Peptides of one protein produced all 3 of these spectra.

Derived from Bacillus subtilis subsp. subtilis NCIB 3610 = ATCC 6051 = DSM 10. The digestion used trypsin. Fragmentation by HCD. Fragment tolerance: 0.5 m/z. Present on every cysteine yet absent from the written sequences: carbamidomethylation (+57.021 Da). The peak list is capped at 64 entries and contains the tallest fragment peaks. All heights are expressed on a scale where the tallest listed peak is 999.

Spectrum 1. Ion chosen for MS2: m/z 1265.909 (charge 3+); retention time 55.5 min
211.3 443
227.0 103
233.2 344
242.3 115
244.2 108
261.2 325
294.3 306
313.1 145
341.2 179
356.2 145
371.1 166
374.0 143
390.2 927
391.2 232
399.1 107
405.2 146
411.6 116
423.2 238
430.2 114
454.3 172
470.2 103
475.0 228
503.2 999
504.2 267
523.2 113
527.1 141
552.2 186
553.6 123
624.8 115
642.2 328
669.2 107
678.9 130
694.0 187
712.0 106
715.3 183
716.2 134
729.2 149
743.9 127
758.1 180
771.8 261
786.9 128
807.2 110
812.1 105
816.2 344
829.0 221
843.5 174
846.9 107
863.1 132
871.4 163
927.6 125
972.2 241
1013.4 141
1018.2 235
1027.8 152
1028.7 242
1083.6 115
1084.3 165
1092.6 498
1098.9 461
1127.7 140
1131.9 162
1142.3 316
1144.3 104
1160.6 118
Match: IPYEPENEGDELQVQIAVDDADHSISDTYEEFK
Estimated confidence: secure
Peak assignments:
* 503.2 = b4
* 211.3 = b2
* 816.2 = y6
* 294.3 = y2
* 504.2 = b4 isotope
* 972.2 = b8
* 423.2 = y3
* 1018.2 = y8
* 829.0 = y14++
* 552.2 = y4
* 715.3 = y5
* 843.5 = b7
* 1027.8 = y18++
* 729.2 = b6
* 374.0 = b3
* 1144.3 = b10

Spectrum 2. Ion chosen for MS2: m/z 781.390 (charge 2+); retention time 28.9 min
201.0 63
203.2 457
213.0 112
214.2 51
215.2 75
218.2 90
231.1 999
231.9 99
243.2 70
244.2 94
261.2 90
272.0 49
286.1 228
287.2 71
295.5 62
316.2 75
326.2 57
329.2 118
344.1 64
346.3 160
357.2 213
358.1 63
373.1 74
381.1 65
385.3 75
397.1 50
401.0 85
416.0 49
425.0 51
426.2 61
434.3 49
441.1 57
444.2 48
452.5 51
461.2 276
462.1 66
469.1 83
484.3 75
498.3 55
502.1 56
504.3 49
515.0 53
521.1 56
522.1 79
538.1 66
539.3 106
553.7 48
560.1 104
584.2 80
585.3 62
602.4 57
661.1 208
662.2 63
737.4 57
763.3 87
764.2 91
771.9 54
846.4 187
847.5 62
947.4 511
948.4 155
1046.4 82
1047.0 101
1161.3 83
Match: TEIGDVTGQTVDQAK
Estimated confidence: secure
Peak assignments:
* 231.1 = b2
* 947.4 = y9
* 203.2 = a2
* 461.2 = y4
* 661.1 = y6
* 846.4 = y8
* 346.3 = y3
* 948.4 = y9 isotope
* 329.2 = y3-NH3
* 213.0 = b2-H2O
* 560.1 = y5
* 218.2 = y2
* 401.0 = b4
* 1161.3 = y11
* 1046.4 = y10
* 316.2 = a3
* 373.1 = a4
* 462.1 = y4 isotope
* 344.1 = b3
* 201.0 = y2-NH3
* 662.2 = y6 isotope
* 847.5 = y8 isotope
* 326.2 = b3-H2O
* 498.3 = b5-H2O
* 444.2 = y4-NH3

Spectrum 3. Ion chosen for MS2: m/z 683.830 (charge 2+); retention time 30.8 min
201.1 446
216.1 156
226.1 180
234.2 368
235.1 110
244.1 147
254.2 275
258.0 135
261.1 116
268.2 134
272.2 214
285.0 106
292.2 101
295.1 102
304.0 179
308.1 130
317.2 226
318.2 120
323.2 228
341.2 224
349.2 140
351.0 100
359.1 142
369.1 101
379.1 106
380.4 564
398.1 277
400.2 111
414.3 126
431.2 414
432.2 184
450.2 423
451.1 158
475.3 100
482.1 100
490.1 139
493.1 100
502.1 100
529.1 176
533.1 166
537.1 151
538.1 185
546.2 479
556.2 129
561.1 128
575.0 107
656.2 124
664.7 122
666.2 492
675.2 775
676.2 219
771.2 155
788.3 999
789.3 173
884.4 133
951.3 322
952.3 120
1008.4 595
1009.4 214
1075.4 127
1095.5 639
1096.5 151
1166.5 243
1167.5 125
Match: EAASGYLEDNGLK
Estimated confidence: secure
Peak assignments:
* 788.3 = y7
* 675.2 = y6
* 1095.5 = y10
* 1008.4 = y9
* 546.2 = y5
* 201.1 = b2
* 431.2 = y4
* 951.3 = y8
* 398.1 = b5-H2O
* 1166.5 = y11
* 317.2 = y3
* 676.2 = y6 isotope
* 1009.4 = y9 isotope
* 789.3 = y7 isotope
* 1096.5 = y10 isotope
* 244.1 = a3
* 359.1 = b4
* 561.1 = b6-H2O
* 1167.5 = y11 isotope
* 952.3 = y8 isotope

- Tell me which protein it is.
  Serine/threonine-protein kinase PrkC (prkC, O34507).

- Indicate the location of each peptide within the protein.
  TEIGDVTGQTVDQAK (429-443), EAASGYLEDNGLK (508-520), IPYEPENEGDELQVQIAVDDADHSISDTYEEFK (575-607).

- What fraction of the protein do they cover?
  9% of the protein: 61 of 648 residues.